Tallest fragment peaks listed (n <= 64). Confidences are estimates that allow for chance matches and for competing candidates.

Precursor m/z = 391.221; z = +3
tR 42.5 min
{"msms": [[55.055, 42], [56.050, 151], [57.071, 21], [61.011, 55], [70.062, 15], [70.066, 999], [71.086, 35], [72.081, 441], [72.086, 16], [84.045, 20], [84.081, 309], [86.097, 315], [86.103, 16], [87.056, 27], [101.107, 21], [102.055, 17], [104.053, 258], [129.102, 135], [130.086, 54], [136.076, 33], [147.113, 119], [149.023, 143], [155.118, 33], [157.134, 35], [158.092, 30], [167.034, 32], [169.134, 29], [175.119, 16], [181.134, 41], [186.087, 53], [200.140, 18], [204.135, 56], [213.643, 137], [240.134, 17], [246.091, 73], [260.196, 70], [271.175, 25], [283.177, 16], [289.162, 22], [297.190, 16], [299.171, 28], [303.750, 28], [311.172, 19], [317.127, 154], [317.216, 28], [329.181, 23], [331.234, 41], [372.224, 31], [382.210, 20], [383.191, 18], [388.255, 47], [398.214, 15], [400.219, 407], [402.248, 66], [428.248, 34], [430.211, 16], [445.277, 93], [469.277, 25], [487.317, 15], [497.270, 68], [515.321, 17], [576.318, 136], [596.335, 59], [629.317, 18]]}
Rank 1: KAEAPVMNALK (confidence 99%)
Modified residues: none | Monoisotopic mass: 1170.6431 Da | Explained intensity: 77% | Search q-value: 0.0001 | Precursor neutral mass: 1170.641 Da
Labelled peaks:
- y1, 147.113
- y2, 260.196
- y3, 331.234
- y4, 445.277
- y5, 576.318
- b2, 200.140
- b3, 329.181
- b4, 400.219
- b5, 497.270
- b6, 596.335
- y1-18, 129.102
- y1-17, 130.086
- y4-17, 428.248
- b3-18, 311.172
- b4-18, 382.210
- b4-17, 383.191
- b5-18^2, 240.134
- a1, 101.107
- a4, 372.224
- a5, 469.277
- int NA-28, 158.092
- int NA, 186.087
- int MN, 246.091
- int NAL, 299.171
- int MNA, 317.127
- int MNAL, 430.211
- immonium P, 70.066
- immonium V, 72.081
- immonium E-18, 84.045
- immonium K-17, 84.081
- immonium L/I, 86.097
- immonium N, 87.056
- immonium E, 102.055
- immonium M, 104.053

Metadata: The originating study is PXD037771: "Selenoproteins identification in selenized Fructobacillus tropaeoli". The biological source of the sample is Fructobacillus tropaeoli. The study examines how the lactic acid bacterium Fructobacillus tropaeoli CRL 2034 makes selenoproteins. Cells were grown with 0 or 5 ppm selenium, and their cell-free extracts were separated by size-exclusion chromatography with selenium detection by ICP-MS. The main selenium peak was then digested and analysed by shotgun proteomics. The proteins underwent trypsin digestion. Fragmentation was carried out by HCD, with Q Exactive HF as the instrument.